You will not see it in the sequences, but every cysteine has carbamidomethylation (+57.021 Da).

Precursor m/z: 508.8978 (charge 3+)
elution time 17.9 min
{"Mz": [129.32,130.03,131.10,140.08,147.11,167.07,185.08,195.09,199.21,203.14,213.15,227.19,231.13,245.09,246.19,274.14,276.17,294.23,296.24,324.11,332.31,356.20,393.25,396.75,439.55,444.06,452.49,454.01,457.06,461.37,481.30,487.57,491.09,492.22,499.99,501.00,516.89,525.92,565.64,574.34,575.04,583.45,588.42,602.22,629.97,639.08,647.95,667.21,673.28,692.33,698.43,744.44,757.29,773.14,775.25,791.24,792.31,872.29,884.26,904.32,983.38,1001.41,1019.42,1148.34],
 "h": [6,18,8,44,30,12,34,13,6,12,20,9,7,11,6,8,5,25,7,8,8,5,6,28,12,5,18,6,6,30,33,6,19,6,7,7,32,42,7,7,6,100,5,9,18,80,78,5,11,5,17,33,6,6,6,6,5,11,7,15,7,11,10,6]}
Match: ETEDEEERNVFK - very high, 99%
Elemental formula: C63H97N17O27 | Theoretical neutral mass: 1523.6740 Da | Intensity explained: 47% | Taxon: Homo sapiens
Peak annotations:
147.11: y1
294.23: y2
393.25: y3
396.75: y6^2+
461.37: y7^2+
525.92: y8^2+
583.45: y9^2+
647.95: y10^2+
698.43: y11^2+
231.13: b2
130.03: y1-NH3
276.17: y2-H2O
452.49: y7-H2O^2+
516.89: y8-H2O^2+
574.34: y9-H2O^2+
213.15: b2-H2O
1001.41: b8-NH3
203.14: a2

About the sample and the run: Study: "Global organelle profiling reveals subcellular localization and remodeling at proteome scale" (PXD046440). Species in the dataset: Homo sapiens and Human coronavirus OC43. The study maps the subcellular location of human proteins by immuno-capture of organelles and subcellular structures from HEK293 cells carrying CRISPR-introduced endogenous tags, followed by mass spectrometry. It also profiles how protein localization changes after infection with coronavirus OC43. A centrifugation-based nuclear/organelle/cytosol fractionation complements the immunoprecipitations. Experimental condition: strain: HEK293; material: cells. Protease: trypsin. MS/MS on Orbitrap Fusion Lumos, fragmentation by HCD. Fragment m/z values are accurate only to about 0.5.